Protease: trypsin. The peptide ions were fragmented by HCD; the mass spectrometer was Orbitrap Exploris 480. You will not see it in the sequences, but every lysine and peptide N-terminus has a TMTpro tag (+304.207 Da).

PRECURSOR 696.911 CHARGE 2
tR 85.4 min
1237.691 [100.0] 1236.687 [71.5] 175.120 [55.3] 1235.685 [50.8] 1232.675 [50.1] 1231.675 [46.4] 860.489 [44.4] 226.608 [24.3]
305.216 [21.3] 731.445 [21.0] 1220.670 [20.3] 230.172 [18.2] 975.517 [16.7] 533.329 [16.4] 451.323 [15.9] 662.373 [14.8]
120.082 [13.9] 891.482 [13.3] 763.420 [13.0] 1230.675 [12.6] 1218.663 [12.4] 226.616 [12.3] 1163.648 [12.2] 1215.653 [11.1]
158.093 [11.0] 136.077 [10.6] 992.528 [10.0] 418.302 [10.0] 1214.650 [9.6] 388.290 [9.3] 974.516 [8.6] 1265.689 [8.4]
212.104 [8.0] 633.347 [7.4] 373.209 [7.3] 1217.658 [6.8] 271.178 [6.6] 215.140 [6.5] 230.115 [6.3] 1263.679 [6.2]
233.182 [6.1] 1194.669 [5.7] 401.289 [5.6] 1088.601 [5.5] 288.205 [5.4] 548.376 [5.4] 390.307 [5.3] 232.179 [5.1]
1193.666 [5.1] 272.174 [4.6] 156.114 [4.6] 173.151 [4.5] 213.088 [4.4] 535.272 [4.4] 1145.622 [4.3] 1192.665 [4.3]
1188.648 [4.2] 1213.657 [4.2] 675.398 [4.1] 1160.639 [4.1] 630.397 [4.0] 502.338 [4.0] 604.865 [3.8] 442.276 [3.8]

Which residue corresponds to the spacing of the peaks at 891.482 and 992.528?
Between the peaks lies a gap of 101.046, matching threonine (T), for which the residue mass is 101.048.

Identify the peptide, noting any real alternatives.
LDETQTLLR
Assignment confidence: 0.99

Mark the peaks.
158.093 is y1-NH3, 175.120 is y1, 271.178 is y2-NH3, 288.205 is y2, 305.216 is cleaved tag, 390.307 is a1, 401.289 is y3, 418.302 is b1, 502.338 is y4, 533.329 is b2, 630.397 is y5, 662.373 is b3, 731.445 is y6, 763.420 is b4, 860.489 is y7, 891.482 is b5, 974.516 is b6-H2O, 975.517 is y8, 992.528 is b6

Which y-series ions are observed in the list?
y1, y2, y3, y4, y5, y6, y7 and y8.

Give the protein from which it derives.
Dynactin subunit 1 (Dctn1, O08788), residues 998 to 1006.

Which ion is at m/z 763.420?
At m/z 763.420: b4, corresponding to the first 4 residues (LDET), charge 1+.

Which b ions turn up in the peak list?
b1, b2, b3, b4, b5 and b6.